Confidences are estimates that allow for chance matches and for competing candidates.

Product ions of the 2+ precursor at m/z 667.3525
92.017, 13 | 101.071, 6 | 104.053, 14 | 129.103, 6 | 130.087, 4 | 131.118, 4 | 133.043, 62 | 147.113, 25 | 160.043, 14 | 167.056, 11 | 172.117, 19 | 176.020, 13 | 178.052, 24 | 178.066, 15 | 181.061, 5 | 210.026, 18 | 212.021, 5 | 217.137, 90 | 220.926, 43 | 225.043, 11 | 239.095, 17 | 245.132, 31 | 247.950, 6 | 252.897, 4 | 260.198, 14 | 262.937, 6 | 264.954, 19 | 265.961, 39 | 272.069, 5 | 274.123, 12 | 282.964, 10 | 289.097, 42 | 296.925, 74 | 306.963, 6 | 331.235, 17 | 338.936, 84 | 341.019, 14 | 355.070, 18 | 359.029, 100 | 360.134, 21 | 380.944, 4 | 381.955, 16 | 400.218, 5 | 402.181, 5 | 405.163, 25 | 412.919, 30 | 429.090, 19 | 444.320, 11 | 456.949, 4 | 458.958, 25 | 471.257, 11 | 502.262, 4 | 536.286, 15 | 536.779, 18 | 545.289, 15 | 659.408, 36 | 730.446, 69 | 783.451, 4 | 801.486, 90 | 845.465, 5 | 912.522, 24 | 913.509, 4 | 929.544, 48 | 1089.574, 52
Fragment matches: y1 at 147.113, y2 at 260.198, y3 at 331.235, y4 at 444.320, y6 at 659.408, y7 at 730.446, y8 at 801.486, y9 at 929.544, y10 at 1089.574, y10^2 at 545.289, b2 at 245.132, b3 at 405.163, y1-H2O at 129.103, y1-NH3 at 130.087, y9-NH3 at 912.522, y10-H2O^2 at 536.286, y10-NH3^2 at 536.779, a2 at 217.137, int. LC[Carbamidomethyl] at 274.123, int. C[Carbamidomethyl]Q at 289.097, int. C[Carbamidomethyl]QA at 360.134, int. ASQL at 400.218, int. LC[Carbamidomethyl]Q at 402.181, imm. Q at 101.071, imm. M at 104.053, imm. C(cam) at 133.043
Best match: MLC[Carbamidomethyl]QAASQLAIK
Certainty: 99%
Runners-up: n/a
Formula: C56H100N16O17S2
Share of listed intensity explained: 51%
Bond coverage: 9 of 11
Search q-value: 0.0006
Order not shown by the fragments: M1-L2, S7-Q8

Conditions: The material is from Arabidopsis thaliana. The sample: material: purified mitochondria from flowers; dose: 100 mM KCl. The sample was digested using trypsin. Acquisition was done on Q Exactive.